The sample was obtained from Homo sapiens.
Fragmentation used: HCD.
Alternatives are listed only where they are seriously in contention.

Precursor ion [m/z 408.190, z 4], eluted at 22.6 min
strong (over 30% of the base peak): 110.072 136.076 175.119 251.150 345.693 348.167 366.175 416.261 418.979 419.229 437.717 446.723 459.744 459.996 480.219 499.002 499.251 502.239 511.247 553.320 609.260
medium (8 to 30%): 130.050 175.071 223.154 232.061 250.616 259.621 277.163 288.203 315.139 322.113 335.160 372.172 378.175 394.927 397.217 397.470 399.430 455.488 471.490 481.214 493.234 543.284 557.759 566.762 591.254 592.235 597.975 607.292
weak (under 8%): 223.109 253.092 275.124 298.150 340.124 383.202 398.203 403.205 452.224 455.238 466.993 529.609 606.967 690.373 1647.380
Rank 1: HLDNEESDHHQLR, 99%
Molecular formula: C66H100N24O25
Intensity explained: 58%
From protein: Asialoglycoprotein receptor 1 (ASGR1, P07306)
Location: 10-22
Taxon: Homo sapiens
Fragment annotation:
- 553.320: y4
- 446.723: y7++
- 345.693: y5++
- 110.072: imm. H
- 480.219: b4
- 416.261: y3
- 502.239: y8-H2O++
- 251.150: b2
- 366.175: b3
- 437.717: y7-H2O++
- 609.260: b5
- 511.247: y8++
- 348.167: b3-H2O
- 175.119: y1
- 223.154: a2
- 277.163: y4++
- 591.254: b5-H2O
- 592.235: b5-NH3
- 322.113: SDH-H2O internal
- 288.203: y2
- 566.762: y9-H2O++
- 403.205: y6++
- 298.150: y7+++
- 275.124: HH internal
- 340.124: SDH internal
- 253.092: DH internal
- 690.373: y5
- 452.224: a4